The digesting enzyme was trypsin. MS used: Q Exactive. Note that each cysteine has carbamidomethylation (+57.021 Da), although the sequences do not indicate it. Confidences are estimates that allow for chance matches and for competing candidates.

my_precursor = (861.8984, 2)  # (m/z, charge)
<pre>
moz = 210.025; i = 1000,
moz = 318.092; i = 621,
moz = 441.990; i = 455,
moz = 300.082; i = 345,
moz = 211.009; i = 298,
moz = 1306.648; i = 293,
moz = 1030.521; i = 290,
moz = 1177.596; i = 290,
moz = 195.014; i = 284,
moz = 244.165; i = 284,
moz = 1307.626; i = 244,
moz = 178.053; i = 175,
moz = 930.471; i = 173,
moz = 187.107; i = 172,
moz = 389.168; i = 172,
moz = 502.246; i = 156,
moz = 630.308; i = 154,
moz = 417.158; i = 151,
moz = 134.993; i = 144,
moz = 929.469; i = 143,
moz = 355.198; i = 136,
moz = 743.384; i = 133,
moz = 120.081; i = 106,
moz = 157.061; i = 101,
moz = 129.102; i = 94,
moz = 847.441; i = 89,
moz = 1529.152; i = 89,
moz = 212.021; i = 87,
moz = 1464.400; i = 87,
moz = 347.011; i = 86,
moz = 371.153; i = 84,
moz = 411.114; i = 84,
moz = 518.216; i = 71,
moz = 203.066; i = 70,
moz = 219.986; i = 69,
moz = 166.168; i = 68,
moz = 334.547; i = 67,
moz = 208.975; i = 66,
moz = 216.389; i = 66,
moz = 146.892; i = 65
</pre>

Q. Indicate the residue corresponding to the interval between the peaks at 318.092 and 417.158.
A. The gap comes to 99.066. The residue that fits is valine (V), residue mass 99.068.

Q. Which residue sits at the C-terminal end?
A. It is lysine (K).

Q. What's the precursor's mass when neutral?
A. 1721.782 Da. Working: subtract the proton mass 1.00728 from the m/z, then multiply by 2.

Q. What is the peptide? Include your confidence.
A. N[Deamidated]SDVEFTWLQEEPK, confident

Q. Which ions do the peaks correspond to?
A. 120.081 F immonium, 129.102 y1-H2O, 203.066 b2, 244.165 y2, 300.082 b3-H2O, 318.092 b3, 355.198 y3-H2O, 389.168 a4, 417.158 b4, 502.246 y4, 630.308 y5, 743.384 y6, 929.469 y7, 1030.521 y8, 1177.596 y9, 1306.648 y10

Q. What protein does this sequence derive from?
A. Transketolase-like pyrimidine-binding domain-containing protein (ECC02_003655, A0A7J6YAD1, Trypanosoma cruzi), residues 934 to 947; it is shared, with other genes numbering 2.

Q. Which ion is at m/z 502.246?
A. At m/z 502.246 the ion is y4, which denotes the last 4 residues (EEPK), charge 1+.

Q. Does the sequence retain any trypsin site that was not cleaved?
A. It has none.